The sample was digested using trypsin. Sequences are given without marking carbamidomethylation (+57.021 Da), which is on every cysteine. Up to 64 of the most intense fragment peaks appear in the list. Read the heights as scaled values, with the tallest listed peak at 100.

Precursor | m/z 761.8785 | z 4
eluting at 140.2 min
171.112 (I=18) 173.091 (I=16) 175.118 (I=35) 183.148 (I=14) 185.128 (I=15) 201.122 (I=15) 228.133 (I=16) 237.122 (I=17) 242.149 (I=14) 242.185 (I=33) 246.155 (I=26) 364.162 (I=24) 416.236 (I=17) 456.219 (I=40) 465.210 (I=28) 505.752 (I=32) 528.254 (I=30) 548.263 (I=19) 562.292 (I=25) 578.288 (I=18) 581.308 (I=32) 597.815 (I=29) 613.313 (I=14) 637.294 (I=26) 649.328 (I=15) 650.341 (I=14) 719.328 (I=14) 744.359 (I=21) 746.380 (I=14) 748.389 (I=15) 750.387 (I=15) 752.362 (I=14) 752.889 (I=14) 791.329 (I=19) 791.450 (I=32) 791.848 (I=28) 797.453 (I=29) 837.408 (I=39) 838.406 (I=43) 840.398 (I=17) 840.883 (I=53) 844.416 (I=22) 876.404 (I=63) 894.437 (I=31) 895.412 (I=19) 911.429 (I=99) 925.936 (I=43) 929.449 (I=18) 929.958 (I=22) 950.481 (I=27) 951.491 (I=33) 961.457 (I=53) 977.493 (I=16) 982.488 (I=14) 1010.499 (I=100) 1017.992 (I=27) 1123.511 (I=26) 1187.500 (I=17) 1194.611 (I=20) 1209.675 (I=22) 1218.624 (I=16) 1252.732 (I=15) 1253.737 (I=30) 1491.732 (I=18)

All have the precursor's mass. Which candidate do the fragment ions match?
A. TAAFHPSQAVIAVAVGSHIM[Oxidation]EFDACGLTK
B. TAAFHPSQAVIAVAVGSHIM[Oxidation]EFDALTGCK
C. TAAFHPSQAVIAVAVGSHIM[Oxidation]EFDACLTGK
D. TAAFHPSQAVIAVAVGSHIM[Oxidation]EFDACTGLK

B, which is TAAFHPSQAVIAVAVGSHIM[Oxidation]EFDALTGCK. The counts of b and y ions that match are 20 for A, 22 for B, 19 for C and 19 for D.

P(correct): 0.98
Peak assignments:
1010.50	b10
911.43	b9
876.40	y16^2
961.46	y18^2
840.88	y15^2
925.94	y17^2
456.22	b9^2
505.75	b10^2
894.44	b26^3
528.25	b5
597.82	b12^2
465.21	y4
1017.99	y19^2
562.29	b11^2
364.16	y3
929.96	y18-64^2+i
1194.61	b12
171.11	int(AV)
578.29	y5
929.45	y18-64^2
1187.50	y10
840.40	b8
173.09	b2
228.13	int(AVG)
185.13	int(IA)
649.33	y6
242.15	int(AVA)
719.33	y12^2